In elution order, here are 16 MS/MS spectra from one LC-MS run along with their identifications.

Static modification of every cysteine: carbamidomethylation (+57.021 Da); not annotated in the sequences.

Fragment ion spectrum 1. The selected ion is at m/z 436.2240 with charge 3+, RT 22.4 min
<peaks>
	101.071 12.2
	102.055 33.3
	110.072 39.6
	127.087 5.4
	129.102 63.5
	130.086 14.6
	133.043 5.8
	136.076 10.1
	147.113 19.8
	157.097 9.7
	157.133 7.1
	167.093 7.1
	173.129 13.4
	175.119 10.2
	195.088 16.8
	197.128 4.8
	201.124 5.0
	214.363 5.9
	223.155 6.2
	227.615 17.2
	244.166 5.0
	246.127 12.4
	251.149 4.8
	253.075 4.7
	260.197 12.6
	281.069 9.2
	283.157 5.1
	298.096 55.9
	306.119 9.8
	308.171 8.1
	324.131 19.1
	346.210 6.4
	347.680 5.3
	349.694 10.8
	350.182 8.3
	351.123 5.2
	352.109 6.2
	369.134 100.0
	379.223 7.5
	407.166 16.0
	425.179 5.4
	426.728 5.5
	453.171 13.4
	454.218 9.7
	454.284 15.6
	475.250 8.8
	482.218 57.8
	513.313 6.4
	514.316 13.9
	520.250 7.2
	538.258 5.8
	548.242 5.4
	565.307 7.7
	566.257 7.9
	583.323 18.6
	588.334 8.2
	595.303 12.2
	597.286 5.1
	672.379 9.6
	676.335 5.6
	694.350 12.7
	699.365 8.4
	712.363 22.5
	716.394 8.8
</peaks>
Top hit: CHAIIEEGHIK, almost certain, 99%
Modifications: only the fixed ones; Cleavages seen: 7 of 10; Measured neutral mass: 1305.650 Da
Labelled peaks:
147.113 y1
260.197 y2
583.323 y5
712.363 y6
298.096 b2
369.134 b3
482.218 b4
595.303 b5
129.102 y1-H2O
130.086 y1-NH3
565.307 y5-H2O
283.157 y5-H2O^2
694.350 y6-H2O
347.680 y6-H2O^2
351.123 b3-H2O
133.043 a1
167.093 int(GH-CO)
195.088 int(GH)
223.155 int(HI-CO)
251.149 int(HI)
306.119 int(EGH-H2O)
308.171 int(GHI)
324.131 int(EGH)
453.171 int(EEGH)
102.055 immonium E
110.072 immonium H

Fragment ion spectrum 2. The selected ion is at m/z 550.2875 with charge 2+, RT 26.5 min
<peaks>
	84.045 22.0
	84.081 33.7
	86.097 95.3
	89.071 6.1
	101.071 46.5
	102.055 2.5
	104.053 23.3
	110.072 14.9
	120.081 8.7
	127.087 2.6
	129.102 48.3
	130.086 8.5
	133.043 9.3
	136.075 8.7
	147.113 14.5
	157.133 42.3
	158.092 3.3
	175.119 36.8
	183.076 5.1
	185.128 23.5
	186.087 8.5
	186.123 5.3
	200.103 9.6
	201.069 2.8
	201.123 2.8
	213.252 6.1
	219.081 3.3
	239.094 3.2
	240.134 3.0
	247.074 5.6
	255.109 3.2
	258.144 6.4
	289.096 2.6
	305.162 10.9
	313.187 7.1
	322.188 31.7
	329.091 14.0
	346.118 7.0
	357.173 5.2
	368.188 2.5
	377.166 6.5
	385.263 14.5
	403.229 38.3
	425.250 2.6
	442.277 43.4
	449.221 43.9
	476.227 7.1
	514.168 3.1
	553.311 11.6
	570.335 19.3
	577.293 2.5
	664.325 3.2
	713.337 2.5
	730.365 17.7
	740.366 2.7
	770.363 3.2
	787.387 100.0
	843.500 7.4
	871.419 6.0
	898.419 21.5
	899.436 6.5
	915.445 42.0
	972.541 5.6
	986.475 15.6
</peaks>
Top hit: LAQGCQGPLR, almost certain, 99%
Modifications: only the fixed ones; Cleavages seen: 7 of 9; Taxon: Dreissena polymorpha; Measured neutral mass: 1098.560 Da
Labelled peaks:
175.119 y1
442.277 y4
570.335 y5
730.365 y6
787.387 y7
915.445 y8
986.475 y9
185.128 b2
313.187 b3
158.092 y1-NH3
425.250 y4-NH3
553.311 y5-NH3
713.337 y6-NH3
357.173 y6-NH3^2
770.363 y7-NH3
898.419 y8-NH3
157.133 a2
186.087 int(QG)
200.103 int(AQ)
289.096 int(CQ)
346.118 int(QGC)
84.045 immonium Q-NH3
86.097 immonium L/I
101.071 immonium Q
133.043 immonium C(cam)

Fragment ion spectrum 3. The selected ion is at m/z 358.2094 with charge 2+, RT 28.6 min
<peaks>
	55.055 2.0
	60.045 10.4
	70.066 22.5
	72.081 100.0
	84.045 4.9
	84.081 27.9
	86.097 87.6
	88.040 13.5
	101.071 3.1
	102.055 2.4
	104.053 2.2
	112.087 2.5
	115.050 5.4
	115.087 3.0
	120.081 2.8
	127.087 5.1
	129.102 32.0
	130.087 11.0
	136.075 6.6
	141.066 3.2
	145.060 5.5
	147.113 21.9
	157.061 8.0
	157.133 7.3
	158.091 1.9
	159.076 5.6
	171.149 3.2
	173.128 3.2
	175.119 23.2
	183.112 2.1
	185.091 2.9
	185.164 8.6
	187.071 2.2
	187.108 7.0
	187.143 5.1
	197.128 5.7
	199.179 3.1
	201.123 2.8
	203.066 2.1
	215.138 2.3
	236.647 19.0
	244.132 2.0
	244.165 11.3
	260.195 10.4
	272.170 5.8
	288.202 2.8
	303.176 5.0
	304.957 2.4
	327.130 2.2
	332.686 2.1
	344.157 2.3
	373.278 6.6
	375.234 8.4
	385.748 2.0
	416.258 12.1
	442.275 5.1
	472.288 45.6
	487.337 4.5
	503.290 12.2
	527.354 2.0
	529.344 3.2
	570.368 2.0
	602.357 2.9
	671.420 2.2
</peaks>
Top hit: SGVPSIR, highly likely, 95%
Modifications: none; Cleavages seen: 5 of 6; Taxon: Dreissena polymorpha; Measured neutral mass: 714.404 Da
Labelled peaks:
175.119 y1
288.202 y2
375.234 y3
472.288 y4
236.647 y4^2
145.060 b2
244.132 b3
158.091 y1-NH3
60.045 a1
173.128 int(SI-CO)
183.112 int(SI-H2O)
185.091 int(PS)
197.128 int(VP)
201.123 int(SI)
70.066 immonium P
72.081 immonium V
86.097 immonium L/I
112.087 immonium R-NH3

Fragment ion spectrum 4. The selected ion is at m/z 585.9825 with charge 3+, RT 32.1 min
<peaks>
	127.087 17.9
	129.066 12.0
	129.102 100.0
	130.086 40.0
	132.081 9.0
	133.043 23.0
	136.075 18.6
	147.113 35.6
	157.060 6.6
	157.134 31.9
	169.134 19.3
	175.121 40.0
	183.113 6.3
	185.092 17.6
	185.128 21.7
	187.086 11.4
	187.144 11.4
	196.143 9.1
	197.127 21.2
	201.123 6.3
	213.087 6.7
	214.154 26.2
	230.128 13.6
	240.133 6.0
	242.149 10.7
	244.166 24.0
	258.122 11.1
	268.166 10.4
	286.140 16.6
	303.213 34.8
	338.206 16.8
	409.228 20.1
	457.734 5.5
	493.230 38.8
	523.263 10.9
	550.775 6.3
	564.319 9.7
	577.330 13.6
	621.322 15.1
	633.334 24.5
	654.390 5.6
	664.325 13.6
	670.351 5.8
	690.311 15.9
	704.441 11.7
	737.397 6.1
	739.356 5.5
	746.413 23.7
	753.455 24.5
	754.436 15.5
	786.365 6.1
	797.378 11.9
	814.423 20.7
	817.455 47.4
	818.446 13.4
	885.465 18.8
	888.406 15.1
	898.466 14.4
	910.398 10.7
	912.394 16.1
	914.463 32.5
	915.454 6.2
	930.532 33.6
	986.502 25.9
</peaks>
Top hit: TTTIKDAAHPVEVM(ox)VK, highly likely, 90%
Modifications: oxidation on M14; Cleavages seen: 4 of 15; Taxon: Dreissena polymorpha; Measured neutral mass: 1754.926 Da
Labelled peaks:
147.113 y1
621.322 y5
817.455 y7
409.228 y7^2
670.351 y12^2
129.102 y1-H2O
130.086 y1-NH3
185.092 b2-H2O
286.140 b3-H2O

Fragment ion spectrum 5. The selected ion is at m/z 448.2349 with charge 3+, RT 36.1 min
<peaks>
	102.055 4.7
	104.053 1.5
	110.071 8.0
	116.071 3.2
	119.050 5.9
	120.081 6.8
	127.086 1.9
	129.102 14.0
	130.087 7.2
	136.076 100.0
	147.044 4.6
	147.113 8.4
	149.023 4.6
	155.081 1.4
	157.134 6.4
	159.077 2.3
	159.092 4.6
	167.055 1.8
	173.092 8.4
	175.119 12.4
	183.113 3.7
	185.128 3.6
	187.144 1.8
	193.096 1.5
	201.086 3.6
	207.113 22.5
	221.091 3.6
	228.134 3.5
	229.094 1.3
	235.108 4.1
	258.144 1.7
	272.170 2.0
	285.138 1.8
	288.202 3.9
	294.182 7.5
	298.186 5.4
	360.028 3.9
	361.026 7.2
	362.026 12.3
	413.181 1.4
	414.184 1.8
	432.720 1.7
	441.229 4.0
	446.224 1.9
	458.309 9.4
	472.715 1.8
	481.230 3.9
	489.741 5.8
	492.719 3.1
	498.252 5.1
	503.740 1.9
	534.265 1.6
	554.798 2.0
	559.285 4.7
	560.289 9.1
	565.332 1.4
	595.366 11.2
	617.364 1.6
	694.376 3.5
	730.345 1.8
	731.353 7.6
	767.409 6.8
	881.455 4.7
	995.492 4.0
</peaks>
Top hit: YALNNGDHGIIR, almost certain, 99%
Modifications: none; Cleavages seen: 8 of 11; Measured neutral mass: 1341.683 Da
Labelled peaks:
175.119 y1
288.202 y2
458.309 y4
595.366 y5
298.186 y5^2
767.409 y7
881.455 y8
441.229 y8^2
995.492 y9
498.252 y9^2
554.798 y10^2
235.108 b2
432.720 y8-NH3^2
489.741 y9-NH3^2
207.113 a2
157.134 int(AL-CO)
185.128 int(AL)
228.134 int(LN)
229.094 int(NN)
110.071 immonium H
136.076 immonium Y

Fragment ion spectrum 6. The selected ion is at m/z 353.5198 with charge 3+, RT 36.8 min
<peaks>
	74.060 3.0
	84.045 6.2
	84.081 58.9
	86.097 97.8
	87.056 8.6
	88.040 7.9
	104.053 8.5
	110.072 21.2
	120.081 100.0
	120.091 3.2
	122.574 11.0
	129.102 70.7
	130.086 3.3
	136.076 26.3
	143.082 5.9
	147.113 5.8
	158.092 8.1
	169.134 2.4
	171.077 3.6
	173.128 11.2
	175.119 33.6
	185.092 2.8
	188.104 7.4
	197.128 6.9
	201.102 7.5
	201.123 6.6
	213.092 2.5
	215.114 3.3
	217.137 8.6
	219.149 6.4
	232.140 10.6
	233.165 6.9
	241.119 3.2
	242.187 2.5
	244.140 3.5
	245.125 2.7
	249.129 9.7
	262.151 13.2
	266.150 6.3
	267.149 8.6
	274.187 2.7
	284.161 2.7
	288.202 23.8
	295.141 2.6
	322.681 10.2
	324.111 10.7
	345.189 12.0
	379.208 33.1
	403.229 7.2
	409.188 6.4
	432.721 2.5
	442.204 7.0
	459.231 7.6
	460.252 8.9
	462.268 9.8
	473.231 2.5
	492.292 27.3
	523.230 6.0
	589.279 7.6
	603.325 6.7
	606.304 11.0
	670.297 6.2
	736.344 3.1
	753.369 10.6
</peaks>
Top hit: LKFFNM(ox)SR, almost certain, 99%
Modifications: oxidation on M6; Cleavages seen: 7 of 7; Taxon: Dreissena polymorpha; Measured neutral mass: 1057.538 Da
Labelled peaks:
175.119 y1
262.151 y2
409.188 y3
523.230 y4
670.297 y5
473.231 y7^2
242.187 b2
158.092 y1-NH3
244.140 y2-H2O
245.125 y2-NH3
122.574 y2-H2O^2
345.189 y3-CH4SO
459.231 y4-CH4SO
606.304 y5-CH4SO
753.369 y6-CH4SO
84.081 immonium K-NH3
86.097 immonium L/I
87.056 immonium N
104.053 immonium M
120.081 immonium F

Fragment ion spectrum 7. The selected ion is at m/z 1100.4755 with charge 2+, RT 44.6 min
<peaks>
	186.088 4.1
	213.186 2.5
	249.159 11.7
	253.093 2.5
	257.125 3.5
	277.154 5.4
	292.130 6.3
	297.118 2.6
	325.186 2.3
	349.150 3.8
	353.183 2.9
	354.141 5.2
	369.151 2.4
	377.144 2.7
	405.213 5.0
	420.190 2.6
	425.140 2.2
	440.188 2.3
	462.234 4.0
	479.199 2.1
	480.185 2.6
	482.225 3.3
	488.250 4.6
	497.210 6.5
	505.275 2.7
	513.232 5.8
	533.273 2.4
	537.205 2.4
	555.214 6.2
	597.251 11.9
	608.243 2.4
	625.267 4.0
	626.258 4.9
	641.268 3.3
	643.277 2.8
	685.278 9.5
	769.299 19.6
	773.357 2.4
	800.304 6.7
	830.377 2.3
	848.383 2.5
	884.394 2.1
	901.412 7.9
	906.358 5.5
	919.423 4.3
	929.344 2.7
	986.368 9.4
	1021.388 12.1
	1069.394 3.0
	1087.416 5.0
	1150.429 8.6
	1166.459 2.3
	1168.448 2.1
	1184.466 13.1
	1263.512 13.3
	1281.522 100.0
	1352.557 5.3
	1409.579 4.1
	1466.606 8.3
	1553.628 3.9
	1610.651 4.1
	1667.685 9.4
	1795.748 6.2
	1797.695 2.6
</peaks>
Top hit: LYQGAGGSGGAPPTGEDGDHDEL, almost certain, 99%
Modifications: none; Cleavages seen: 17 of 22; Taxon: Dreissena polymorpha; Measured neutral mass: 2198.936 Da
Labelled peaks:
513.232 y4
685.278 y6
800.304 y7
929.344 y8
986.368 y9
1087.416 y10
1184.466 y11
1281.522 y12
641.268 y12^2
1352.557 y13
1409.579 y14
1466.606 y15
1553.628 y16
1610.651 y17
1667.685 y18
1795.748 y20
277.154 b2
405.213 b3
462.234 b4
533.273 b5
848.383 b10
919.423 b11
1069.394 y10-H2O
1166.459 y11-H2O
1263.512 y12-H2O
773.357 b9-H2O
830.377 b10-H2O
901.412 b11-H2O
249.159 a2
505.275 a5
186.088 int(QG)
253.093 int(DH)
257.125 int(QGA)
292.130 int(YQ)
349.150 int(YQG)
353.183 int(PPTG)
420.190 int(YQGA)
425.140 int(DGDH)
482.225 int(PPTGE)
597.251 int(PPTGED)

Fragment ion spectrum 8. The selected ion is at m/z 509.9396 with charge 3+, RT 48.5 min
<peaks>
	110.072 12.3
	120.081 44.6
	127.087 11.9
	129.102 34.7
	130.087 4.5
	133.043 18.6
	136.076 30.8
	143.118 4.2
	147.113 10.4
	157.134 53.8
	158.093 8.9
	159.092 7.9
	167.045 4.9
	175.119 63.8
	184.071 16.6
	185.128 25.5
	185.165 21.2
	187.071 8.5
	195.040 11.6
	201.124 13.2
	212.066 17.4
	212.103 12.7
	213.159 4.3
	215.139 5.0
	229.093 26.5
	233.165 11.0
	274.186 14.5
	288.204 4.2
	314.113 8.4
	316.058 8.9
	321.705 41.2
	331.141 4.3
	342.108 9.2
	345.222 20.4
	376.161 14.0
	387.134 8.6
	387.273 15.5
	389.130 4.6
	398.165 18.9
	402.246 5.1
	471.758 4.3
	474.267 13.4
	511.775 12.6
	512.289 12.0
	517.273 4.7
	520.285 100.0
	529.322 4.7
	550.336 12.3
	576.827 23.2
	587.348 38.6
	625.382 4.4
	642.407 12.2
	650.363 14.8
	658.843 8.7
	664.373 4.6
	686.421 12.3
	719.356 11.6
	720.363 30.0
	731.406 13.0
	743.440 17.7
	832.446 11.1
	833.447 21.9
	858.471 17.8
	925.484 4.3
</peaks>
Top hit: NNFLPNADLPTRR, almost certain, 99%
Modifications: none; Cleavages seen: 7 of 12; Measured neutral mass: 1526.797 Da
Labelled peaks:
175.119 y1
529.322 y4
642.407 y5
321.705 y5^2
471.758 y8^2
520.285 y9^2
576.827 y10^2
650.363 y11^2
229.093 b2
376.161 b3
158.093 y1-NH3
512.289 y4-NH3
625.382 y5-NH3
925.484 y8-NH3
511.775 y9-NH3^2
212.066 b2-NH3
398.165 int(PNAD)
120.081 immonium F

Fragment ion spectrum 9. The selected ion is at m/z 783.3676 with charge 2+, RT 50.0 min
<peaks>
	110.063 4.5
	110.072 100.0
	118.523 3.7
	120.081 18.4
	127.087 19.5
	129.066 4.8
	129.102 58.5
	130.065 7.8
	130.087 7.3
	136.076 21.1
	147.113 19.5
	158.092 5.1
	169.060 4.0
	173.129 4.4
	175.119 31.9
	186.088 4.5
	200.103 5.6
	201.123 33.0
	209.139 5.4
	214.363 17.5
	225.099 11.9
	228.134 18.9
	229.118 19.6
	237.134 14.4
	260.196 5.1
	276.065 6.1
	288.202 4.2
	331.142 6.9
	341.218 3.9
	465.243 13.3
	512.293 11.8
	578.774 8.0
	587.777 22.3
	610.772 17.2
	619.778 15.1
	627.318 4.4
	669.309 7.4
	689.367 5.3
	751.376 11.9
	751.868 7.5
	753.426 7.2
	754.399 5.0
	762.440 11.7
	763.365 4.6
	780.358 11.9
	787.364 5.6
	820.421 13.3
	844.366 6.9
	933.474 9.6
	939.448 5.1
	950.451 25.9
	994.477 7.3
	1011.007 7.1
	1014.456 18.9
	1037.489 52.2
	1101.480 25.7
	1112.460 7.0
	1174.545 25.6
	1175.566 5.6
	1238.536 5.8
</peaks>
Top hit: DIVHSGLEYTM(ox)ER, almost certain, 99%
Modifications: oxidation on M11; Cleavages seen: 6 of 12; Taxon: Dreissena polymorpha; Measured neutral mass: 1564.721 Da
Labelled peaks:
175.119 y1
844.366 y6
1014.456 y8
1101.480 y9
1238.536 y10
619.778 y10^2
669.309 y11^2
229.118 b2
465.243 b4
158.092 y1-NH3
950.451 y8-CH4SO
1037.489 y9-CH4SO
1174.545 y10-CH4SO
587.777 y10-CH4SO^2
610.772 y10-H2O^2
201.123 a2
110.072 immonium H
136.076 immonium Y

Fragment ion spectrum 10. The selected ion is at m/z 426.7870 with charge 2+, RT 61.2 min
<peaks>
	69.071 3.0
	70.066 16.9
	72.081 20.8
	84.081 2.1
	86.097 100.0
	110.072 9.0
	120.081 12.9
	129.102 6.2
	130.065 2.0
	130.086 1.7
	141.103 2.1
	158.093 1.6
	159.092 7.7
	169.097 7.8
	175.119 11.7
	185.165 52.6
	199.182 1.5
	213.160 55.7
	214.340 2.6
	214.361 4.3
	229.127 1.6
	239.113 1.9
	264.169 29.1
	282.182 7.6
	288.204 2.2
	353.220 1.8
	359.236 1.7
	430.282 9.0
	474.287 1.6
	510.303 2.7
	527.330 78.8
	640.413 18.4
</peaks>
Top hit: LVIPALAR, almost certain, 99%
Modifications: none; Cleavages seen: 5 of 7; Taxon: Dreissena polymorpha; Measured neutral mass: 851.559 Da
Labelled peaks:
175.119 y1
359.236 y3
430.282 y4
527.330 y5
264.169 y5^2
640.413 y6
213.160 b2
158.093 y1-NH3
229.127 y2-NH3
510.303 y5-NH3
185.165 a2
141.103 int(PA-CO)
169.097 int(PA)
282.182 int(IPA)
353.220 int(PALA)
70.066 immonium P
72.081 immonium V
86.097 immonium L/I

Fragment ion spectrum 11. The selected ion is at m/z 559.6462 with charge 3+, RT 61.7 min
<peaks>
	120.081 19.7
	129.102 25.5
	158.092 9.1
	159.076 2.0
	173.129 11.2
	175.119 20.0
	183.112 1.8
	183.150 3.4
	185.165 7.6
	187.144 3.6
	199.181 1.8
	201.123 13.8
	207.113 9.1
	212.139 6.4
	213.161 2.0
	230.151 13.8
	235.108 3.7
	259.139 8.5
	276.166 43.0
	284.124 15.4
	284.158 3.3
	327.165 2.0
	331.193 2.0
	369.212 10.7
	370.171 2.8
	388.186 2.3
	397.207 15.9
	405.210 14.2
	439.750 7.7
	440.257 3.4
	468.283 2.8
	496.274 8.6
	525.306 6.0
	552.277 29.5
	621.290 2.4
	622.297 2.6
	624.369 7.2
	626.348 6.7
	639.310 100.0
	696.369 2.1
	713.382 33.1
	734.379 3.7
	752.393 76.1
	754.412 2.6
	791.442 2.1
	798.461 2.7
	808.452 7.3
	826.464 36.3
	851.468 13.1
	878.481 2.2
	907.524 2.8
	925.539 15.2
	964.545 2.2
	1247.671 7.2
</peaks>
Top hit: VTTKPADIVISFETR, almost certain, 99%
Modifications: none; Cleavages seen: 10 of 14; Taxon: Dreissena polymorpha; Measured neutral mass: 1675.917 Da
Labelled peaks:
175.119 y1
276.166 y2
405.210 y3
552.277 y4
639.310 y5
752.393 y6
851.468 y7
964.545 y8
1247.671 y11
201.123 b2
713.382 b7
826.464 b8
925.539 b9
158.092 y1-NH3
259.139 y2-NH3
388.186 y3-NH3
734.379 y6-H2O
183.112 b2-H2O
284.158 b3-H2O
808.452 b8-H2O
907.524 b9-H2O
173.129 a2
185.165 int(IV-CO)
207.113 int(SF-CO)
212.139 int(TK-H2O)
213.161 int(IV)
230.151 int(TK)
235.108 int(SF)
284.124 int(PAD)
397.207 int(PADI)
496.274 int(PADIV)
120.081 immonium F

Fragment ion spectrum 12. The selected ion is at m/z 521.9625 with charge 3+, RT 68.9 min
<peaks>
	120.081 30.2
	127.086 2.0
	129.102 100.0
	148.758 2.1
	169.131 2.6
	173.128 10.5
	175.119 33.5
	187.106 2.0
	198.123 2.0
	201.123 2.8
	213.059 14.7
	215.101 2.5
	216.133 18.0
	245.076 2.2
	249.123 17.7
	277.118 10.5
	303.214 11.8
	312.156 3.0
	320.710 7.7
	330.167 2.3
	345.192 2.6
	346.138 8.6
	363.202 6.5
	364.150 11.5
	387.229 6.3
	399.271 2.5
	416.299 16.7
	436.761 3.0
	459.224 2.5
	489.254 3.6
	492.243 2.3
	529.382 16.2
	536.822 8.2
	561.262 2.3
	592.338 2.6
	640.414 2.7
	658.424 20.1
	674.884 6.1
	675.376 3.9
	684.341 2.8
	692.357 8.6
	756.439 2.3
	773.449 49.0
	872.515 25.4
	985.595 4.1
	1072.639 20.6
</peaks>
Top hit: SKFESLVDELIKR, almost certain, 99%
Modifications: none; Cleavages seen: 11 of 12; Taxon: Dreissena polymorpha; Measured neutral mass: 1562.866 Da
Labelled peaks:
175.119 y1
303.214 y2
416.299 y3
529.382 y4
658.424 y5
773.449 y6
387.229 y6^2
872.515 y7
436.761 y7^2
985.595 y8
1072.639 y9
536.822 y9^2
674.884 y11^2
216.133 b2
363.202 b3
492.243 b4
692.357 b6
399.271 y3-NH3
640.414 y5-H2O
320.710 y5-H2O^2
592.338 y10-H2O^2
198.123 b2-H2O
345.192 b3-H2O
561.262 b5-H2O
173.128 int(SL-CO)
187.106 int(VD-CO)
201.123 int(SL)
215.101 int(VD)
245.076 int(DE)
249.123 int(FE-CO)
277.118 int(FE)
312.156 int(ESL-H2O)
330.167 int(ESL)
346.138 int(FES-H2O)
364.150 int(FES)
120.081 immonium F

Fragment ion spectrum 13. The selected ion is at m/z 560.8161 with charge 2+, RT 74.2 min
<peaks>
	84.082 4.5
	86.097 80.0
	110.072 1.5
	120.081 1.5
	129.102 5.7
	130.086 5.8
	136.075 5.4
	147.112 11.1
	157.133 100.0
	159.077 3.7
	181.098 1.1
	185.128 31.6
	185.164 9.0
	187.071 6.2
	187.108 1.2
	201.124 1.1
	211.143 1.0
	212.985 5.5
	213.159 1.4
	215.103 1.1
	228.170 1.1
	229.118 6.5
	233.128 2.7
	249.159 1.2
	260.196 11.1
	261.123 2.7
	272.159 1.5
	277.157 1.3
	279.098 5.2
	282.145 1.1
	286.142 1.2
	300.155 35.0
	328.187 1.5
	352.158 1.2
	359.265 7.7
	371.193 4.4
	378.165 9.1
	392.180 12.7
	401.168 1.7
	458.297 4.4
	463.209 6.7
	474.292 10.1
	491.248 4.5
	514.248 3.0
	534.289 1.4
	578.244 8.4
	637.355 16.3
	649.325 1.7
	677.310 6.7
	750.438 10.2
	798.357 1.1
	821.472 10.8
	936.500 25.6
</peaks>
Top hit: ALDALYDVIK, almost certain, 99%
Modifications: none; Cleavages seen: 8 of 9; Taxon: Dreissena polymorpha; Measured neutral mass: 1119.618 Da
Labelled peaks:
147.112 y1
260.196 y2
359.265 y3
474.292 y4
637.355 y5
750.438 y6
821.472 y7
936.500 y8
185.128 b2
300.155 b3
371.193 b4
129.102 y1-H2O
130.086 y1-NH3
282.145 b3-H2O
157.133 a2
272.159 a3
159.077 int(DA-CO)
185.164 int(VI-CO)
187.071 int(DA)
187.108 int(DV-CO)
201.124 int(LD-CO)
213.159 int(VI)
215.103 int(DV)
229.118 int(LD)
279.098 int(YD)
328.187 int(DVI)
378.165 int(YDV)
392.180 int(LYD)
491.248 int(LYDV)
84.082 immonium K-NH3
86.097 immonium L/I
136.075 immonium Y

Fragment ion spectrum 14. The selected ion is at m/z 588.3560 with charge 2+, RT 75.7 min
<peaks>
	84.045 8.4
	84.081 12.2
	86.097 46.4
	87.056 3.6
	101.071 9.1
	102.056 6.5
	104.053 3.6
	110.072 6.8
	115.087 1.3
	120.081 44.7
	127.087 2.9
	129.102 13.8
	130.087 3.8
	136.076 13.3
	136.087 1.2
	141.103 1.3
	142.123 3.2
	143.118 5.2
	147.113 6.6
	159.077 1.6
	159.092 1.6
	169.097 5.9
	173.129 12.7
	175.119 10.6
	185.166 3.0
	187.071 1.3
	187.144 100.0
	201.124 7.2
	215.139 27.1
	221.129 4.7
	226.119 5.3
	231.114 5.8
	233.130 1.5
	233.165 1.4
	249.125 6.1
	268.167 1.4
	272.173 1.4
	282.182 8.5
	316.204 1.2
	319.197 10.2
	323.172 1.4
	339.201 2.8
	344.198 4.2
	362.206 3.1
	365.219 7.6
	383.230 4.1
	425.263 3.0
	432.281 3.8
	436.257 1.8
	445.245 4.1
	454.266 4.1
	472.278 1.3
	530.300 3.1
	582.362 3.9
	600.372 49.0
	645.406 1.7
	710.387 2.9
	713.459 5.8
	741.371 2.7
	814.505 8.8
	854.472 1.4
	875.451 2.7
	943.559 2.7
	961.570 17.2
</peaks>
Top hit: TIFTIPALTAK, almost certain, 99%
Modifications: none; Cleavages seen: 7 of 10; Taxon: Dreissena polymorpha; Measured neutral mass: 1174.697 Da
Labelled peaks:
147.113 y1
319.197 y3
432.281 y4
600.372 y6
713.459 y7
814.505 y8
961.570 y9
215.139 b2
362.206 b3
129.102 y1-H2O
130.087 y1-NH3
201.124 y2-NH3
582.362 y6-H2O
943.559 y9-H2O
472.278 y9-H2O^2
344.198 b3-H2O
445.245 b4-H2O
187.144 a2
141.103 int(PA-CO)
169.097 int(PA)
221.129 int(FT-CO)
231.114 int(FT-H2O)
249.125 int(FT)
282.182 int(IPA)
383.230 int(TIPA)
454.266 int(PALTA)
84.081 immonium K-NH3
86.097 immonium L/I
120.081 immonium F

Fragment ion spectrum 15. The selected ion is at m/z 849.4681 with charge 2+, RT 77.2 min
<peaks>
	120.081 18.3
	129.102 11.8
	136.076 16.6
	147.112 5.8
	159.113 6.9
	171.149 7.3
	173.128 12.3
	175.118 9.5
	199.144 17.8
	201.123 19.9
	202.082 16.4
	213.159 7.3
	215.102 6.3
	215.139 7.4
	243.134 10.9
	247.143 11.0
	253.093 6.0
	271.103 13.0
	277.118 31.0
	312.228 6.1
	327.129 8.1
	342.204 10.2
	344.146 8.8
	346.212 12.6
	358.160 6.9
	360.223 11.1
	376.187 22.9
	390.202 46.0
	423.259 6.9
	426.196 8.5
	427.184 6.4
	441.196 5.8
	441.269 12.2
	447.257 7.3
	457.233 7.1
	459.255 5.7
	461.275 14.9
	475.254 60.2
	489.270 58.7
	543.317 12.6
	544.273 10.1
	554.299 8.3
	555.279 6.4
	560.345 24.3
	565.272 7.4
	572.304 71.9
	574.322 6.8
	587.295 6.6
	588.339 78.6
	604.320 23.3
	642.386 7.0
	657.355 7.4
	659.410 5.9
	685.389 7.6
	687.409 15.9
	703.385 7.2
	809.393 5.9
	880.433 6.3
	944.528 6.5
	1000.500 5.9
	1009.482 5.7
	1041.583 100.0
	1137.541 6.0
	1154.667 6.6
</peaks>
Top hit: TVVDELPGAIVPFQGR, highly likely, 90%
Modifications: none; Cleavages seen: 7 of 15; Taxon: Dreissena polymorpha; Measured neutral mass: 1696.922 Da
Labelled peaks:
175.118 y1
604.320 y5
703.385 y6
944.528 y9
1041.583 y10
1154.667 y11
201.123 b2
587.295 y5-NH3
173.128 a2
344.146 int(VDE)
358.160 int(DEL)
120.081 immonium F

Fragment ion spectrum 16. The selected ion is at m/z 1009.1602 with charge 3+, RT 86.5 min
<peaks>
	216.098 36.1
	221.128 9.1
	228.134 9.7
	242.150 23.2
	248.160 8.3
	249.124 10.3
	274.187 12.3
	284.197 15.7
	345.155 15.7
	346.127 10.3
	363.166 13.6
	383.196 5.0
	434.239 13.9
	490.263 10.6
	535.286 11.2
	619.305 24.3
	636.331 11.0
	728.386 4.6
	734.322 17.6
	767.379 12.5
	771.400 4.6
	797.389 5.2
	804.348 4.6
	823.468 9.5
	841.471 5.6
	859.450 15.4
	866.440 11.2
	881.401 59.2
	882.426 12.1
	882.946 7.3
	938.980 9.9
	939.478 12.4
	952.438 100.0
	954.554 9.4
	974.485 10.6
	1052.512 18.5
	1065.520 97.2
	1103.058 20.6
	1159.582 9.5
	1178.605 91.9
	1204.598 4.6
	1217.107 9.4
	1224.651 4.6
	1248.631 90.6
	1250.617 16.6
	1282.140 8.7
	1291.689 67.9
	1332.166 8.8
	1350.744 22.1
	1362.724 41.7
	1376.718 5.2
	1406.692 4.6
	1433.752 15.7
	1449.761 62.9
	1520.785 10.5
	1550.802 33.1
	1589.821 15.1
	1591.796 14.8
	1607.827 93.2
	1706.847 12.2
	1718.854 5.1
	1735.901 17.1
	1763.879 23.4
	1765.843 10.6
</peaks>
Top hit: NTFTEDLWAALGDASGKPVGEVMTTWTK, almost certain, 99%
Modifications: none; Cleavages seen: 21 of 27; Taxon: Dreissena polymorpha; Measured neutral mass: 3024.459 Da
Labelled peaks:
248.160 y2
434.239 y3
535.286 y4
636.331 y5
767.379 y6
866.440 y7
1052.512 y9
1248.631 y11
1376.718 y12
1433.752 y13
1520.785 y14
1591.796 y15
1706.847 y16
1763.879 y17
882.426 y17^2
938.980 y18^2
974.485 y19^2
1103.058 y21^2
1159.582 y22^2
1217.107 y23^2
1332.166 y25^2
216.098 b2
363.166 b3
619.305 y5-NH3
345.155 b3-H2O
804.348 b7-NH3
242.150 int(ALG)
346.127 int(TED)
939.478 y18^2 isotope
Likely also present: GILQGTSALLLAFDESEVR/2 at m/z 1010.04, with y2 274.187, b3 284.197, y4 490.263, y7 881.401, y8 952.438, y9 1065.520, y10 1178.605, y11 1291.689, y12 1362.724, y13 1449.761, y14 1550.802, y15 1607.827

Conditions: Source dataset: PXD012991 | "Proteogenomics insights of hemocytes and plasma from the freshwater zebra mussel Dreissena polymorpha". This one is from Dreissena polymorpha. Digestion of the proteins employed trypsin. Spectra were acquired on Q Exactive.